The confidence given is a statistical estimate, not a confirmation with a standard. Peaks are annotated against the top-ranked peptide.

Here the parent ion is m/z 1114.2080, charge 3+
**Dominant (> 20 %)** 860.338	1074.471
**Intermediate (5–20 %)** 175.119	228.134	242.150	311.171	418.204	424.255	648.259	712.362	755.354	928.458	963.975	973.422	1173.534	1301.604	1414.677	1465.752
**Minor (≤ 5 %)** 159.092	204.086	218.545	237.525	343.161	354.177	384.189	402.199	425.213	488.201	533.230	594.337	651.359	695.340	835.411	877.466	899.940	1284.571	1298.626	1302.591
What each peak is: y1 +R (175.119) | y3 +NE (418.204) | y4 +D (533.230) | y5 +D (648.259) | y7 +PD (860.338) | y8 +I (973.422) | y9 +T (1074.471) | y10 +V (1173.534) | y11 +Q (1301.604) | y12 +I (1414.677) | b2 +IN (228.134) | b4 +SS (402.199) | b7 +PNV (712.362) | y11-17 (1284.571) | b4-18 (384.189) | b7-17 (695.340) | int IQ (242.150) | int PNV (311.171) | int DLN (343.161) | int PNVN (425.213)
Match: INSSPNVNTTASGVEDLNIIQVTIPDDDNER
ID confidence: fairly confident, 90%
Modified residues: none | Molecular formula: C138H226N40O56 | Theoretical neutral mass: 3339.6066 Da | Error: -1.3 ppm | Share of listed intensity explained: 78% | Bond coverage: 13 of 30 | Source protein: General transcription factor II-I (GTF2I, P78347) | Species: Homo sapiens | Observed mass: 3339.602 Da | Order not shown by the fragments: I1-N2, P5-V7, N8-I19, P25-D26, N29-E30

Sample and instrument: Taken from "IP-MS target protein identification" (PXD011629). Conditions of this sample: material: SDS-PAGE gel band of immunoprecipitate; treatment: immunoprecipitation with monoclonal antibody; extract: antibody pull-down, in-gel digest. Digestion enzyme: trypsin. Fragmented using HCD.